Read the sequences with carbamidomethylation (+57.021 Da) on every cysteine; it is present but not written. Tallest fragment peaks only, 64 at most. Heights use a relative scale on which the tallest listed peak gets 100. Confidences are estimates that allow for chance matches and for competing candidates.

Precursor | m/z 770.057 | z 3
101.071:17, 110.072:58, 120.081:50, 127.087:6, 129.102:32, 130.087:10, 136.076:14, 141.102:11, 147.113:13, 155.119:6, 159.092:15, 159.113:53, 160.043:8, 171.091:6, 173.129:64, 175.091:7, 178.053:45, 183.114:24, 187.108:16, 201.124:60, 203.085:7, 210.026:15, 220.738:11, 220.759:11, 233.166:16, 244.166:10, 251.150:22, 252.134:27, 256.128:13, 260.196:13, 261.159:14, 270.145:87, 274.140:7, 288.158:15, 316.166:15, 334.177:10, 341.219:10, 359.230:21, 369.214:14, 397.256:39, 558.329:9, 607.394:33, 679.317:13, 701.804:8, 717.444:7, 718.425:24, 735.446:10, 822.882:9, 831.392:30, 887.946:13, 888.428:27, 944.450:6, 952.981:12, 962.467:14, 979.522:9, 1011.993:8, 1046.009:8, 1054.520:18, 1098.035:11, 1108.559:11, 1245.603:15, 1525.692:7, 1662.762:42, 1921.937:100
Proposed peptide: LSSVFLSNTNHEEDQPIHLK
How sure: 99%
Modifications: none
Intensity explained: 71%
Backbone bonds with an ion: 14 of 19
Precursor neutral mass: 2307.149 Da
Fragment annotation: 101.071: imm Q, 110.072: imm H, 120.081: imm F, 129.102: y1-H2O, 130.087: y1-NH3, 147.113: y1, 159.113: int SV-CO, 173.129: a2, 183.114: b2-H2O, 187.108: int SV, 201.124: b2, 233.166: int FL-CO, 251.150: int IH, 256.128: int SSV-H2O, 260.196: y2, 261.159: int FL, 270.145: b3-H2O, 274.140: int SSV, 288.158: b3, 316.166: int SVF-H2O, 334.177: int SVF, 369.214: b4-H2O, 397.256: y3, 607.394: y5, 718.425: y6-NH3, 735.446: y6, 822.882: y14-NH3++, 831.392: y14++, 887.946: y15++, 979.522: y8, 1046.009: y18-NH3++, 1054.520: y18++, 1098.035: y19++, 1108.559: y9, 1245.603: y10, 1921.937: y16

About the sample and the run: Peptides were produced with trypsin as the protease. Which instrument? Orbitrap Fusion. Fragments with a clear isotope pattern were recalculated as singly charged ions.